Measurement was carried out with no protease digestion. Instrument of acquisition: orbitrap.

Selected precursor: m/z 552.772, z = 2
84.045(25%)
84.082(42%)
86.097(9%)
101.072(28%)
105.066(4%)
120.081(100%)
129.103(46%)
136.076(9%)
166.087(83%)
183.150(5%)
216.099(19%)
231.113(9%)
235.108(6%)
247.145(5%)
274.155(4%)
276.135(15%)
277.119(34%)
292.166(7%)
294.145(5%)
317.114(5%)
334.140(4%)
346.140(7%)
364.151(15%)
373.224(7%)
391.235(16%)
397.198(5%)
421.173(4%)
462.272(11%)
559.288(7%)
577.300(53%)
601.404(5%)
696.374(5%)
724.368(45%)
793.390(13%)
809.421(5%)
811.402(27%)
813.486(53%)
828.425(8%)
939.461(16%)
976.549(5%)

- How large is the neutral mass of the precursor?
  First m/z − 1.00728, then × 2: 1103.529 Da.

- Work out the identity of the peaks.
  166.087: y1 +F, 294.145: y2 +Q, 292.166: b2 +KY, 391.235: b3 +V, 462.272: b4 +A, 577.300: b5 +D, 724.368: b6 +F, 811.402: b7 +S, 939.461: b8 +Q, 276.135: y2-18, 277.119: y2-17, 364.151: y3-17, 274.155: b2-18, 373.224: b3-18, 559.288: b5-18, 793.390: b7-18, 397.198: b7-18^2, 696.374: a6, 216.099: int SQ, 235.108: int FS, 334.140: int ADF, 421.173: int ADFS, 84.045: imm Q-17, 84.082: imm K-17, 101.072: imm Q, 120.081: imm F, 136.076: imm Y

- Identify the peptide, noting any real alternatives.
  KYVADFSQF
P(correct): 0.99
Other candidates: -

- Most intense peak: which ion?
  m/z 120.081 is identified as imm F, representing the immonium ion of phenylalanine.

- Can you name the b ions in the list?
  b2, b3, b4, b5, b6, b7 and b8.

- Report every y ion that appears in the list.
  y1 and y2.

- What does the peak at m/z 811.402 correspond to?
  The ion b7 accounts for m/z 811.402: the first 7 residues (KYVADFS), charge 1+.